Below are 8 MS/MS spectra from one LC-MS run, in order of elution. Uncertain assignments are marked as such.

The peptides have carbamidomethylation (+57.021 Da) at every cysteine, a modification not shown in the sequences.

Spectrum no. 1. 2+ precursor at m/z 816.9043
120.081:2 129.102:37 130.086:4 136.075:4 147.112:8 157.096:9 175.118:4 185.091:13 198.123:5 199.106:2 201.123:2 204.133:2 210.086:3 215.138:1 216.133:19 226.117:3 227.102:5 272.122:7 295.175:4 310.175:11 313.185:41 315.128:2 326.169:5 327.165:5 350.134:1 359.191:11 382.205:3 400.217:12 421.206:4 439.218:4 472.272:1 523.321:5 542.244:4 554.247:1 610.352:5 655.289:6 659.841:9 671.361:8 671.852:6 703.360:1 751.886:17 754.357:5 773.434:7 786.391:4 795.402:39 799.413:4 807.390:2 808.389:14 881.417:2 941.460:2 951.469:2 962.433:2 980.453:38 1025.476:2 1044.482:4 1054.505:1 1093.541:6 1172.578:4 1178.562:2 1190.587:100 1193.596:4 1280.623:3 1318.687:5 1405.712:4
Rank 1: (carb)-SPSKPLPEVTDEYK
Assignment confidence: 0.99
Observed mass: 1631.794 Da
Fragment assignments:
| m/z | ion |
|---|---|
| 129.102 | y1-H2O |
| 130.086 | y1-NH3 |
| 136.075 | imm. Y |
| 147.112 | y1 |
| 157.096 | PS-CO internal |
| 185.091 | PS internal |
| 198.123 | SK-H2O internal |
| 199.106 | PE-CO internal |
| 201.123 | VT internal |
| 210.086 | b2-H2O |
| 216.133 | SK internal |
| 227.102 | PE internal |
| 295.175 | PSK-H2O internal |
| 310.175 | y2 |
| 313.185 | PSK internal |
| 315.128 | b3 |
| 326.169 | PEV internal |
| 421.206 | y3-H2O |
| 439.218 | y3 |
| 523.321 | PSKPL internal |
| 542.244 | PEVTD internal |
| 554.247 | y4 |
| 655.289 | y5 |
| 659.841 | y11++ |
| 703.360 | y12++ |
| 751.886 | y13++ |
| 754.357 | y6 |
| 808.389 | parent-NH3++ |
| 962.433 | y8-H2O |
| 980.453 | y8 |
| 1093.541 | y9 |
| 1172.578 | y10-H2O |
| 1190.587 | y10 |
| 1318.687 | y11 |
| 1405.712 | y12 |

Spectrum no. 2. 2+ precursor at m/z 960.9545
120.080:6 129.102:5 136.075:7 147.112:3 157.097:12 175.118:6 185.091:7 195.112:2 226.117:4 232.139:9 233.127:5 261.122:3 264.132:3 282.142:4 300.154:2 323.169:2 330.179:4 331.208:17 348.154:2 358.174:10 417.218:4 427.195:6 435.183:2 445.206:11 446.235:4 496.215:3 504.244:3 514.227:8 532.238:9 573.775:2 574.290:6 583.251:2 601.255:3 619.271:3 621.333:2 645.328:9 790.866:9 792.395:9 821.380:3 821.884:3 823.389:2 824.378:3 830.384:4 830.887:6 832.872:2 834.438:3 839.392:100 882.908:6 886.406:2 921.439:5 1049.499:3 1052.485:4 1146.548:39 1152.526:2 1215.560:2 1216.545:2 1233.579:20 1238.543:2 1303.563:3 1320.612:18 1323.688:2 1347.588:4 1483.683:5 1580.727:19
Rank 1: (carb)-LSPPYSSPQEFAQDVGR
Assignment confidence: 0.99
Observed mass: 1919.894 Da
Fragment assignments:
| m/z | ion |
|---|---|
| 120.080 | imm. F |
| 129.102 | a1 |
| 136.075 | imm. Y |
| 157.097 | b1 |
| 175.118 | y1 |
| 185.091 | SP internal |
| 195.112 | PP internal |
| 226.117 | b2-H2O |
| 232.139 | y2 |
| 233.127 | PY-CO internal |
| 261.122 | PY internal |
| 264.132 | SPP-H2O internal |
| 282.142 | SPP internal |
| 323.169 | b3-H2O |
| 331.208 | y3 |
| 348.154 | PYS internal |
| 358.174 | PPY internal |
| 435.183 | PYSS internal |
| 445.206 | SPPY internal |
| 446.235 | y4 |
| 532.238 | PPYSS internal |
| 573.775 | y10++ |
| 574.290 | y5 |
| 645.328 | y6 |
| 790.866 | y14++ |
| 792.395 | y7 |
| 830.384 | y15-H2O++ |
| 830.887 | y15-NH3++ |
| 839.392 | y15++ |
| 882.908 | y16++ |
| 921.439 | y8 |
| 1049.499 | y9 |
| 1146.548 | y10 |
| 1215.560 | y11-H2O |
| 1216.545 | y11-NH3 |
| 1233.579 | y11 |
| 1320.612 | y12 |
| 1483.683 | y13 |
| 1580.727 | y14 |

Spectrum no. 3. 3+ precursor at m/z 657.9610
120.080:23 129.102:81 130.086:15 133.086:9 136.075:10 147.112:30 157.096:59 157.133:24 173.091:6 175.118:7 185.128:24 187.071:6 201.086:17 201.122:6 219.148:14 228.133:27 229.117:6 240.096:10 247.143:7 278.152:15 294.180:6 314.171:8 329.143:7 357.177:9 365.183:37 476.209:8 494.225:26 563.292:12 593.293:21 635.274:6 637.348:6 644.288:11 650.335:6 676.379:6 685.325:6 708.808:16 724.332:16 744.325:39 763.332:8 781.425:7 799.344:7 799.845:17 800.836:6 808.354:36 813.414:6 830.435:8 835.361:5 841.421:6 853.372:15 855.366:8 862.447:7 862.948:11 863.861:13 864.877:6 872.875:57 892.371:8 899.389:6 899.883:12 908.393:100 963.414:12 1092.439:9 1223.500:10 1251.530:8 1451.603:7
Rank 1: (carb)-LAEQAERYDEMVESMK
Assignment confidence: 0.99
Observed mass: 1970.861 Da
Fragment assignments:
| m/z | ion |
|---|---|
| 129.102 | a1 |
| 130.086 | y1-NH3 |
| 136.075 | imm. Y |
| 147.112 | y1 |
| 157.096 | b1 |
| 173.091 | AE-CO internal |
| 201.086 | AE internal |
| 201.122 | VE-CO internal |
| 228.133 | b2 |
| 229.117 | VE internal |
| 278.152 | y2 |
| 329.143 | AEQ internal |
| 357.177 | b3 |
| 365.183 | y3 |
| 494.225 | y4 |
| 593.293 | y5 |
| 644.288 | y10++ |
| 708.808 | y11++ |
| 724.332 | y6 |
| 744.325 | y12++ |
| 799.344 | y13-H2O++ |
| 799.845 | y13-NH3++ |
| 808.354 | y13++ |
| 835.361 | y7-H2O |
| 853.372 | y7 |
| 872.875 | y14++ |
| 899.389 | y15-H2O++ |
| 899.883 | y15-NH3++ |
| 908.393 | y15++ |

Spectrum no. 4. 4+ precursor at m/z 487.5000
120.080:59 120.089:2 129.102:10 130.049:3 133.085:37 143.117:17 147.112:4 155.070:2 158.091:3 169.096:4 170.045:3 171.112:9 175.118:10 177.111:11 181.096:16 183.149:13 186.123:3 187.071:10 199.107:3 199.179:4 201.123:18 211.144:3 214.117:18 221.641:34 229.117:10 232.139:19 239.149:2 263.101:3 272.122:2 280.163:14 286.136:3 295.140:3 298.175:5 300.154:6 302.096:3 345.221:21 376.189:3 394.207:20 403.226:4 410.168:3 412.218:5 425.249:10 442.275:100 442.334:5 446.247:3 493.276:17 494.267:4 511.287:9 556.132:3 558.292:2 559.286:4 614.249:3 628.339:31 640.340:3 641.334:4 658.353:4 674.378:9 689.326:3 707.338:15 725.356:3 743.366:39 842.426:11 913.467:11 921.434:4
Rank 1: VNPTVFFDIAVDGEPLGR picked at isotope +1
Assignment confidence: 0.90
Observed mass: 1945.971 Da (M+1 peak)
Fragment assignments:
| m/z | ion |
|---|---|
| 120.080 | imm. F |
| 143.117 | AV-CO internal |
| 158.091 | y1-NH3 |
| 171.112 | AV internal |
| 175.118 | y1 |
| 181.096 | PT-H2O internal |
| 183.149 | PL-CO internal |
| 186.123 | a2 |
| 187.071 | GE internal |
| 199.107 | PT internal |
| 201.123 | TV internal |
| 211.144 | PL internal |
| 214.117 | b2 |
| 221.641 | y4++ |
| 229.117 | DI internal |
| 232.139 | y2 |
| 263.101 | FD internal |
| 272.122 | VDG internal |
| 280.163 | PTV-H2O internal |
| 286.136 | AVD internal |
| 298.175 | PTV internal |
| 300.154 | DIA internal |
| 302.096 | DGE internal |
| 345.221 | y3 |
| 394.207 | b4-H2O |
| 410.168 | FFD internal |
| 412.218 | b4 |
| 425.249 | y4-NH3 |
| 442.275 | y4 |
| 493.276 | b5-H2O |
| 511.287 | b5 |
| 628.339 | y6 |
| 640.340 | b6-H2O |
| 641.334 | b6-NH3 |
| 658.353 | b6 |
| 707.338 | PTVFFD internal |
| 725.356 | y7-H2O |
| 743.366 | y7 |
| 842.426 | y8 |
| 913.467 | y9 |

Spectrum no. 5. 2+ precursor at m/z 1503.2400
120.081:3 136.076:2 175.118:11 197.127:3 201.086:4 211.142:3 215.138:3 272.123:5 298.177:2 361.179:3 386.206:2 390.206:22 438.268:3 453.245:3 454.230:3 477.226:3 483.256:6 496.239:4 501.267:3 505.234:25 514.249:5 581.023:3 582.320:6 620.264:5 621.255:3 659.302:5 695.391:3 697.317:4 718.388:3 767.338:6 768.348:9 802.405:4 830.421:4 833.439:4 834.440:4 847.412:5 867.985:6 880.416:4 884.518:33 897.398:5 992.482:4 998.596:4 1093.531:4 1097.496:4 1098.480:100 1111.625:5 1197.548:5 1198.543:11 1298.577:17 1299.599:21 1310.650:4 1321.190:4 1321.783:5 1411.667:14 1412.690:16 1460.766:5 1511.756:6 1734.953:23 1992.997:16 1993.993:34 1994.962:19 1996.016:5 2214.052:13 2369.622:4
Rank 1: ETAEAYLGQPVKHAVITVPAYFN(deam)DSQR
Assignment confidence: 0.90
Observed mass: 3004.465 Da
Fragment assignments:
| m/z | ion |
|---|---|
| 120.081 | imm. F |
| 136.076 | imm. Y |
| 175.118 | y1 |
| 272.123 | AEA internal |
| 298.177 | TVP internal |
| 390.206 | y3 |
| 505.234 | y4 |
| 620.264 | y5 |
| 767.338 | y6 |
| 1098.480 | y9 |
| 1197.548 | y10 |
| 1298.577 | y11 |
| 1411.667 | y12 |

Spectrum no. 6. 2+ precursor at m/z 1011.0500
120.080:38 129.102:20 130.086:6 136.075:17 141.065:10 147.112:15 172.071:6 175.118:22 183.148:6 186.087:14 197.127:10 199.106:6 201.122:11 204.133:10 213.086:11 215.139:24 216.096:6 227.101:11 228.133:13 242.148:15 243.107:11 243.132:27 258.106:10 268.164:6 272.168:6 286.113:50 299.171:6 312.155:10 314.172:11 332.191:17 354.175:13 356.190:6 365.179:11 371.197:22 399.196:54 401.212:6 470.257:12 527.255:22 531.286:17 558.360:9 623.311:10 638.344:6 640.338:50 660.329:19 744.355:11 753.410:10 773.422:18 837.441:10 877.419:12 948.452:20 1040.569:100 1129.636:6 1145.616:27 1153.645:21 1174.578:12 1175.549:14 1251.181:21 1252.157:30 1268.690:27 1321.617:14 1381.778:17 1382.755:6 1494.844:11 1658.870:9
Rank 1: (carb)-GANIQLLDLPGIIEGAAQGK
Assignment confidence: 0.99
Observed mass: 2020.085 Da
Fragment assignments:
| m/z | ion |
|---|---|
| 129.102 | y1-H2O |
| 130.086 | y1-NH3 |
| 147.112 | y1 |
| 172.071 | b2 |
| 186.087 | AN internal |
| 204.133 | y2 |
| 215.139 | IE-CO internal |
| 228.133 | NI internal |
| 242.148 | IQ internal |
| 243.132 | IE internal |
| 258.106 | EGA internal |
| 268.164 | LPG internal |
| 286.113 | b3 |
| 299.171 | ANI internal |
| 332.191 | y3 |
| 356.190 | NIQ internal |
| 399.196 | b4 |
| 470.257 | QLLD internal |
| 527.255 | b5 |
| 531.286 | y6 |
| 623.311 | b6-NH3 |
| 640.338 | b6 |
| 660.329 | y7 |
| 1040.569 | y11 |
| 1153.645 | y12 |
| 1268.690 | y13 |
| 1494.844 | y15 |

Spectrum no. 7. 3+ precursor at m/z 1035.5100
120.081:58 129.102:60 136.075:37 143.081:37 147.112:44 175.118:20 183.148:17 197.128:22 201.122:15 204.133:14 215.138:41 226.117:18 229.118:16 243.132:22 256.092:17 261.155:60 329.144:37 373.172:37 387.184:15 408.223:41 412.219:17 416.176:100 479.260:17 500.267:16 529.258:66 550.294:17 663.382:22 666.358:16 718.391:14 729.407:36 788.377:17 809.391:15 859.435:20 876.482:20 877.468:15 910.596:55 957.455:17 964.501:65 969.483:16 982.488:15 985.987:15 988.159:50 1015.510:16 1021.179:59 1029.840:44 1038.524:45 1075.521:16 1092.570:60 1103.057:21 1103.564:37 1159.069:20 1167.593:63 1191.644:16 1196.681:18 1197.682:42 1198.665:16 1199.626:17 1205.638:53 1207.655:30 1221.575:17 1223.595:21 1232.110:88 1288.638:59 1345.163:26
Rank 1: (carb)-VGTDLLEEEITKFEEHVQSVDIAAFNK
Assignment confidence: 0.98
Observed mass: 3103.508 Da
Fragment assignments:
| m/z | ion |
|---|---|
| 120.081 | imm. F |
| 129.102 | y1-H2O |
| 143.081 | b1 |
| 147.112 | y1 |
| 197.128 | IT-H2O internal |
| 201.122 | DL-CO internal |
| 215.138 | IT internal |
| 229.118 | DL internal |
| 243.132 | LE internal |
| 261.155 | y2 |
| 387.184 | GTDL internal |
| 408.223 | y3 |
| 416.176 | b4 |
| 479.260 | y4 |
| 529.258 | b5 |
| 550.294 | y5 |
| 663.382 | y6 |
| 877.468 | y8 |
| 957.455 | b16++ |
| 964.501 | y9 |
| 988.159 | y26+++ |
| 1029.840 | parent-NH3+++ |
| 1038.524 | y18++ |
| 1075.521 | y10-NH3 |
| 1092.570 | y10 |
| 1103.057 | y19++ |
| 1103.564 | y19++ M+1 |
| 1159.069 | y20-NH3++ |
| 1167.593 | y20++ |
| 1191.644 | y11 |
| 1221.575 | b21++ |
| 1223.595 | y21-NH3++ |
| 1232.110 | y21++ |
| 1288.638 | y22++ |
| 1345.163 | y23++ |

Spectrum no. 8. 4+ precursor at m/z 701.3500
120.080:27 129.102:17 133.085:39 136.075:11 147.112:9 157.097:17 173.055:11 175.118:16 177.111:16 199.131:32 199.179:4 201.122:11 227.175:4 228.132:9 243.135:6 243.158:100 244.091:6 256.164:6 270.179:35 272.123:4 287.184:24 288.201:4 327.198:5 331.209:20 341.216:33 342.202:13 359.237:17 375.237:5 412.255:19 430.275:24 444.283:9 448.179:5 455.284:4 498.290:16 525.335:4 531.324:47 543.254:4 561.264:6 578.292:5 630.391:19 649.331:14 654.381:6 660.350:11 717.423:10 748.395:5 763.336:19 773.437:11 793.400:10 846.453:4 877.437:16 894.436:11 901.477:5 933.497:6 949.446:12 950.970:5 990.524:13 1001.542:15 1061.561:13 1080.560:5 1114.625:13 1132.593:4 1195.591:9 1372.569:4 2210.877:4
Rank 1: DGAGFLIN(deam)LIDSPGHVDFSSEVTAALR
Assignment confidence: 0.65
Not ruled out: DGAGFLINLIDSPGHVDFSSEVTAALR picked at isotope +1 (prob. 0.35)
Either deamidation, or the instrument picked a heavier isotope.
Observed mass: 2801.371 Da
Fragment assignments (first sequence):
| m/z | ion |
|---|---|
| 120.080 | imm. F |
| 173.055 | b2 |
| 175.118 | y1 |
| 244.091 | b3 |
| 256.164 | AAL internal |
| 288.201 | y2 |
| 342.202 | LIN(deam) internal |
| 359.237 | y3 |
| 430.275 | y4 |
| 448.179 | b5 |
| 455.284 | LIN(deam)L internal |
| 531.324 | y5 |
| 543.254 | b6-H2O |
| 561.264 | b6 |
| 630.391 | y6 |
| 793.400 | y15++ |
| 846.453 | y8 |
| 877.437 | y25+++ |
| 894.436 | y17++ |
| 933.497 | y9 |
| 950.970 | y18++ |
| 1080.560 | y10 |
| 1195.591 | y11 |

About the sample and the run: The sample material stems from Homo sapiens. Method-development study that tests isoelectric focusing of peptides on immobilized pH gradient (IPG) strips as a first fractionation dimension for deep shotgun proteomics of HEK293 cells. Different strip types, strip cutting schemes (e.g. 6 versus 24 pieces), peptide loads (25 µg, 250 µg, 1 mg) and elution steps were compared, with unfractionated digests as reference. Sample details: run type: fraction series; strain: HEK293; material: cells; dose: 1 mg peptide; fraction: 01. The sample was digested using trypsin. Dissociation method: HCD.